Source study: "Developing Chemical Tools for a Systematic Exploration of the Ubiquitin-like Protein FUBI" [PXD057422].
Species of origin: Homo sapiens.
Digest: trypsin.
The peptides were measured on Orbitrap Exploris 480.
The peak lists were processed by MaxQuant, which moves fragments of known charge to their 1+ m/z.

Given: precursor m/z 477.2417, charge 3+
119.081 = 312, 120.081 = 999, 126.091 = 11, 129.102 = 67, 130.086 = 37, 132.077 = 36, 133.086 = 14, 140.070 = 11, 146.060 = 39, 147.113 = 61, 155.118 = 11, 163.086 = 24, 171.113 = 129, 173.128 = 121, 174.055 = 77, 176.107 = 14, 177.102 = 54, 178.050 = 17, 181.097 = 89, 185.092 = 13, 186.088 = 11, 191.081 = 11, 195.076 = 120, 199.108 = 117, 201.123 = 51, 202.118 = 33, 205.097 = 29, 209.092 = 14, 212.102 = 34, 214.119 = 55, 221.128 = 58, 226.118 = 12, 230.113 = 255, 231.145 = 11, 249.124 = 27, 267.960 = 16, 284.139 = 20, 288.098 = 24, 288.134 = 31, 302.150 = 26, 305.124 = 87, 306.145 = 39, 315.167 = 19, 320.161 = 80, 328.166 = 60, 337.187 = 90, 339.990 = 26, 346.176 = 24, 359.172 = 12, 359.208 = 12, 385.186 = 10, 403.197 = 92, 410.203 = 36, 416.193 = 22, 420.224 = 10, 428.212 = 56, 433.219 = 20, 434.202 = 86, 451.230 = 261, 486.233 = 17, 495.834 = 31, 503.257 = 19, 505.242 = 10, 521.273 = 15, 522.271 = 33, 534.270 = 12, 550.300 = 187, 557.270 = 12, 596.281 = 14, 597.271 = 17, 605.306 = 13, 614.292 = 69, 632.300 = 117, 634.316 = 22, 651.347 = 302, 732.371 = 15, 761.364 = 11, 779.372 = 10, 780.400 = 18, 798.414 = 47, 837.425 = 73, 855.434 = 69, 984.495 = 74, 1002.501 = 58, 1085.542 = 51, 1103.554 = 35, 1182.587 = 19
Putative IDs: {"TQPTFGFTVNW[Trp->Kynurenin]K": "90%"}
Explained intensity: 80%; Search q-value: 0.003; Source protein: Avidin (AVD, P02701)
Marked peaks: 120.081 (Imm-F), 129.102 (y1-H2O+), 130.086 (y1-NH3+), 147.113 (y1+), 171.113 (internal-PT-CO), 173.128 (internal-TV-CO), 177.102 (internal-FG-CO), 181.097 (internal-PT-H2O), 199.108 (internal-PT), 201.123 (internal-TV), 202.118 (a2+), 205.097 (internal-FG), 212.102 (b2-H2O+), 214.119 (internal-VN), 221.128 (internal-TF-CO), 226.118 (y3++), 230.113 (b2+), 249.124 (internal-TF), 288.134 (internal-TFG-H2O), 305.124 (internal-NW[Trp->Kynurenin]), 306.145 (internal-TFG), 315.167 (internal-TVN), 320.161 (y2-NH3+), 328.166 (internal-PTF-H2O), 337.187 (y2+), 346.176 (internal-PTF), 403.197 (internal-PTFG), 410.203 (b4-H2O+), 428.212 (b4+), 433.219 (y3-H2O+), 434.202 (y3-NH3+), 451.230 (y3+), 505.242 (internal-TVNW[Trp->Kynurenin]), 550.300 (y4+), 557.270 (b5-H2O+), 614.292 (b6-H2O+), 632.300 (b6+), 634.316 (y5-NH3+), 651.347 (y5+), 761.364 (b7-H2O+), 779.372 (b7+), 780.400 (y6-H2O+), 798.414 (y6+), 837.425 (y7-H2O+), 855.434 (y7+), 984.495 (y8-H2O+), 1002.501 (y8+), 1085.542 (y9-H2O+), 1103.554 (y9+), 1182.587 (y10-H2O+)